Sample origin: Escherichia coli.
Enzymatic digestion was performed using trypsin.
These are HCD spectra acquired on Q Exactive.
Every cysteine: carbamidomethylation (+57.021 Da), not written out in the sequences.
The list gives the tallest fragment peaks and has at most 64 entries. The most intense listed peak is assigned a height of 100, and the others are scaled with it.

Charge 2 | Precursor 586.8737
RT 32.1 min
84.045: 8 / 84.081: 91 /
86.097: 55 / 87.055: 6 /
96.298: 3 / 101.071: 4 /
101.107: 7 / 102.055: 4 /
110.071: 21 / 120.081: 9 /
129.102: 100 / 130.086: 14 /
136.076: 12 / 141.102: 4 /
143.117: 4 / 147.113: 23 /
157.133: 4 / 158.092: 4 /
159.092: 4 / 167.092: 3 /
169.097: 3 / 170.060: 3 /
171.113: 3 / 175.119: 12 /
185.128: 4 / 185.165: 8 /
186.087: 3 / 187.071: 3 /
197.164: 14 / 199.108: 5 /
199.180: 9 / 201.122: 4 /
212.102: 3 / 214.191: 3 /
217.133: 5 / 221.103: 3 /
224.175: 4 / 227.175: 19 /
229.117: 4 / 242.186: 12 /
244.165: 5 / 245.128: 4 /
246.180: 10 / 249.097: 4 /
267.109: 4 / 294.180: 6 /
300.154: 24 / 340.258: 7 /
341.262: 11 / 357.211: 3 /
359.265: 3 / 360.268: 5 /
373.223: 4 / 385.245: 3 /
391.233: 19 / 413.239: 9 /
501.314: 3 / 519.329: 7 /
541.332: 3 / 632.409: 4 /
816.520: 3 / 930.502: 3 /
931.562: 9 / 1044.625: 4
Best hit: KIDAIIKPFK
Certainty: 99%
Could also be: none
Calculated monoisotopic mass: 1171.7329 Da | Precursor error: -0.0 ppm | Matched intensity: 62% | Backbone bonds with an ion: 7 of 9 | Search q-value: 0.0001 | Protein: Nitrogen regulatory protein P-II 1 (glnB, P0A9Z3) | Taxon: Escherichia coli | Measured neutral mass: 1171.733 Da
Ion assignments: 84.081 immonium K-NH3; 86.097 immonium L/I; 101.107 a1+; 120.081 immonium F; 129.102 y1-H2O+; 130.086 y1-NH3+; 147.113 y1+; 214.191 a2+; 224.175 b2-H2O+; 242.186 b2+; 294.180 y2+; 300.154 internal IDA; 357.211 b3+; 373.223 y3-H2O+; 391.233 y3+; 413.239 internal IDAI; 501.314 y4-H2O+; 519.329 y4+; 541.332 b5+; 632.409 y5+; 816.520 y7+; 931.562 y8+